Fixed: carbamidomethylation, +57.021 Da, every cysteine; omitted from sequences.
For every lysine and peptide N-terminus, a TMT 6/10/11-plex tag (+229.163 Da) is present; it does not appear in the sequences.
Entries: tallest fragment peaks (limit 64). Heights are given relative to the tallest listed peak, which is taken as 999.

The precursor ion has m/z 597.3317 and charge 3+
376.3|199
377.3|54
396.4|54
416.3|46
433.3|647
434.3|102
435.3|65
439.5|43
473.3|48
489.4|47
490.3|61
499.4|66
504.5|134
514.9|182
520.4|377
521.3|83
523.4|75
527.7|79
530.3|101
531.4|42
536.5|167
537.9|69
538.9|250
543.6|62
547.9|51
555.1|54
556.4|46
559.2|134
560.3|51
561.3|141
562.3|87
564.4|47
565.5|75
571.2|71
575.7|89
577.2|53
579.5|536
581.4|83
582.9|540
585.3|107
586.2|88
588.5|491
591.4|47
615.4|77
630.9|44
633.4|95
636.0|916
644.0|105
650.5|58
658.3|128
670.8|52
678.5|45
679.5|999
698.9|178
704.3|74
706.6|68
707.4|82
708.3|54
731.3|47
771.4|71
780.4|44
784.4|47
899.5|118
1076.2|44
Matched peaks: 376.3 = y1, 377.3 = y1 iso1, 416.3 = y2-NH3, 433.3 = y2, 434.3 = y2 iso1, 490.3 = b2, 514.9 = b7^2, 520.4 = y3, 521.3 = y3 iso1, 561.3 = b3, 579.5 = b8^2, 633.4 = y4, 636.0 = b9^2, 658.3 = b4, 679.5 = b10^2, 698.9 = b11-H2O^2, 771.4 = b5, 899.5 = b6
Putative peptide: EMAPLQEELSGK
Match confidence: confident, 99%
Molecular formula: C72[13C]8H134N16[15N]2O25S
Theoretical neutral mass: 1788.9697 Da
Precursor error: +2.0 ppm
From protein: FYVE and coiled-coil domain-containing protein 1 (FYCO1, Q9BQS8)
Protein positions: 451-462
Order not fixed by the main ion series: E1-M2

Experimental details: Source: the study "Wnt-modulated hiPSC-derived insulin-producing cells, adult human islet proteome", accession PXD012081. This one is from Homo sapiens. Recorded for this sample: run type: fraction series; material: hiPSC-derived pancreatic endocrine cells and adult pancreatic islets (mixed in TMT pool); extract: basic pH reversed-phase peptide fraction. Peptides were generated by digestion with trypsin. The peptide ions were fragmented by CID; the mass spectrometer was Orbitrap Fusion. Low-resolution MS/MS; allow 0.5 m/z on fragment masses.